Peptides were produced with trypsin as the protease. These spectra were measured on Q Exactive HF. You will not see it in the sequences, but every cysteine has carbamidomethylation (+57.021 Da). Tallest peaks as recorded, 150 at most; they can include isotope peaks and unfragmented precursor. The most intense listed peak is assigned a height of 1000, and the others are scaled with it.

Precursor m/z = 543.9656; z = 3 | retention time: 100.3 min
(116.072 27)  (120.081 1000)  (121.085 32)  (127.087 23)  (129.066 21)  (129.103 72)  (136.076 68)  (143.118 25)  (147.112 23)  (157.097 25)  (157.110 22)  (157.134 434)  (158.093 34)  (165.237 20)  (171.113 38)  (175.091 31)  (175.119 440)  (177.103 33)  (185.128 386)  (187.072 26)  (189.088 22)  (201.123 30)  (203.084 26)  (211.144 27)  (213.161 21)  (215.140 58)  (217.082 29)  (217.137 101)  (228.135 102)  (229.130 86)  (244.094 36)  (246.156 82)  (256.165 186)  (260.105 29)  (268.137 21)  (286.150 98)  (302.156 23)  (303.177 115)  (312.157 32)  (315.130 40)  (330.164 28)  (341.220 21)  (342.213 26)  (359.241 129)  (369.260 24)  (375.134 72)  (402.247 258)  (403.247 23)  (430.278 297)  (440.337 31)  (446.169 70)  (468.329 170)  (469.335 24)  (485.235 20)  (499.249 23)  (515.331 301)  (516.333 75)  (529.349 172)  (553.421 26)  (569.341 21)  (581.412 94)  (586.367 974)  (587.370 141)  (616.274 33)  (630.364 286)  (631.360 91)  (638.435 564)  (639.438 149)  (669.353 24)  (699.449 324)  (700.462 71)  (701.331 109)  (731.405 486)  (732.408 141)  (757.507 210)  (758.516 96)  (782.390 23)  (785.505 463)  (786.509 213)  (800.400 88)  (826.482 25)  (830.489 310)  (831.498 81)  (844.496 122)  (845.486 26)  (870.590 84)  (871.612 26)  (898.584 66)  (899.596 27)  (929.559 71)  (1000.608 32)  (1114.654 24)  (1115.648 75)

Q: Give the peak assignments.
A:
175.119 y1
246.156 y2
359.241 y3
430.278 y4
529.349 y5
586.367 y6
699.449 y7
830.489 y8
929.559 y9
1000.608 y10
185.128 b2
256.165 b3
701.331 b8
800.400 b9
157.110 y1-H2O
158.093 y1-NH3
229.130 y2-NH3
342.213 y3-NH3
569.341 y6-NH3
782.390 b9-H2O
157.134 a2
129.066 internal GA
129.103 internal GV-CO
143.118 internal AV-CO
157.097 internal GV
171.113 internal AV
175.091 internal AM-CO
187.072 internal AD
203.084 internal AM
228.135 internal GVA
244.094 internal GAD
260.105 internal AMG
302.156 internal AVM
315.130 internal GADA
341.220 internal LGVA
375.134 internal MGAD
587.370 y6 iso1
831.498 y8 iso1

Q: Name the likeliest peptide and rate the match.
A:
  ALAMGADAVMLGVALAR [0.99]
Likely interfering peptide: RLVVLGFLTDIVQR [z=3] - y2 303.177, b3 369.260, y3 402.247, b4 468.329, y4 515.331, b5 581.412, b6 638.435, y6 731.405, b7 785.505, b8 898.584